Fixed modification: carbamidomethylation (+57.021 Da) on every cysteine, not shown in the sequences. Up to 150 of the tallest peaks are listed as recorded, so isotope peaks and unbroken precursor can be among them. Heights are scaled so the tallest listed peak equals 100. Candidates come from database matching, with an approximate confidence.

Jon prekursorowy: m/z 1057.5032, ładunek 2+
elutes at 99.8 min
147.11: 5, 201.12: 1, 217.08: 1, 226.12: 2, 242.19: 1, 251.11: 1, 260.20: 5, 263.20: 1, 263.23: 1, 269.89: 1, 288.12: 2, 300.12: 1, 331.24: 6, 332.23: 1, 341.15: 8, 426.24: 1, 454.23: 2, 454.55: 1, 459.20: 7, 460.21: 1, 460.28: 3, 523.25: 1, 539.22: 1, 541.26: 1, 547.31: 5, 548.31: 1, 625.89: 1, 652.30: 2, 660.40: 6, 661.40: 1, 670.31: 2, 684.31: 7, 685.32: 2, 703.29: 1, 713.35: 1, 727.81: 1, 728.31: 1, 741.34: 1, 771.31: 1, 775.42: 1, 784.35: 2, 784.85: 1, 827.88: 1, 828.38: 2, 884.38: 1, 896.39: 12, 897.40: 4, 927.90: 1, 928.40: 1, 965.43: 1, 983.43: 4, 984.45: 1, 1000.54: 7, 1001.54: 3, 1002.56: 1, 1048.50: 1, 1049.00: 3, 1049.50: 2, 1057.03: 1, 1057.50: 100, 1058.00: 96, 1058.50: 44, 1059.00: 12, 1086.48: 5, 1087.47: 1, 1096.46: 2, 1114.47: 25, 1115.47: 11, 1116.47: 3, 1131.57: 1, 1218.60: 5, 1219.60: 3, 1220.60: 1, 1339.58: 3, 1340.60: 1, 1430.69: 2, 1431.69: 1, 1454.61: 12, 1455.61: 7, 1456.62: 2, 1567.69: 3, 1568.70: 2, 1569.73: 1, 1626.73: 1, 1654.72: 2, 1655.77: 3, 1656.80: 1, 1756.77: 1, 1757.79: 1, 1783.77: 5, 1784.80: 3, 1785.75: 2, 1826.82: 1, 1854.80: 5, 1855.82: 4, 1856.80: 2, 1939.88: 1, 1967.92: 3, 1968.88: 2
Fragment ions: 1057.50 -> parent++, 1058.00 -> parent++ iso1, 1058.50 -> parent++ iso2, 1114.47 -> b9+, 896.39 -> b7+, 1454.61 -> b12+, 1059.00 -> parent++ iso3, 1115.47 -> b9+ iso1, 341.15 -> int. QPD, 1000.54 -> y9+, 1455.61 -> b12+ iso1, 684.31 -> b5+, 459.20 -> b3+, 331.24 -> y3+, 660.40 -> y6+, 1783.77 -> b15+, 547.31 -> y5+, 1218.60 -> y11+, 260.20 -> y2+, 1854.80 -> b16+, 147.11 -> y1+, 1086.48 -> a9+, 897.40 -> b7+ iso1, 983.43 -> b8+, 1567.69 -> b13+, 1001.54 -> y9+ iso1, 1219.60 -> y11+ iso1, 1049.00 -> parent-NH3++, 1116.47 -> b9+ iso2, 1339.58 -> b11+, 460.28 -> y4+, 1568.70 -> b13+ iso1, 226.12 -> int. PQ, 1430.69 -> y13+, 288.12 -> int. SEA, 1654.72 -> b14+, 1049.50 -> parent-NH3++ iso1, 784.35 -> b13++, 685.32 -> b5+ iso1, 1096.46 -> b9-H2O+, 670.31 -> int. PQDLSE, 454.23 -> int. PQDL, 1048.50 -> parent-H2O++, 984.45 -> b17++, 727.81 -> b12++, 1340.60 -> b11+ iso1, 784.85 -> b13++ iso1, 548.31 -> y5+ iso1, 1431.69 -> y13+ iso1, 661.40 -> y6+ iso1, 775.42 -> y7+, 728.31 -> b12++ iso1, 1626.73 -> a14+, 1220.60 -> y11+ iso2, 217.08 -> int. SE, 541.26 -> int. PQDLS, 1087.47 -> a9+ iso1, 1131.57 -> y10+, 928.40 -> b16++ iso1, 927.90 -> b16++, 460.21 -> b3+ iso1, 300.12 -> int. PDS, 242.19 -> y2-H2O+, 201.12 -> int. LS
Leading candidate: [+42.0106]-MERPQPDSMPQDLSEALK
Estimated probability: 0.99
PTMs: acetylation on the N-terminus; Molecular formula: C88H144N24O32S2; Calculated monoisotopic mass: 2112.9820 Da; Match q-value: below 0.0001; Protein match: Heme oxygenase 1 (Hmox1, P14901); Position in protein: 1-18; Protein's organism: Mus musculus; Order taken from the database: M1-R3, P4-Q5, P6-D7, P10-Q11

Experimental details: The origin of the sample is Mus musculus. Sample conditions: strain: F9; tumor type: teratocarcinoma; extract: membrane-enriched fraction. Cleaved with trypsin. Note that the data were acquired on Q Exactive with HCD fragmentation.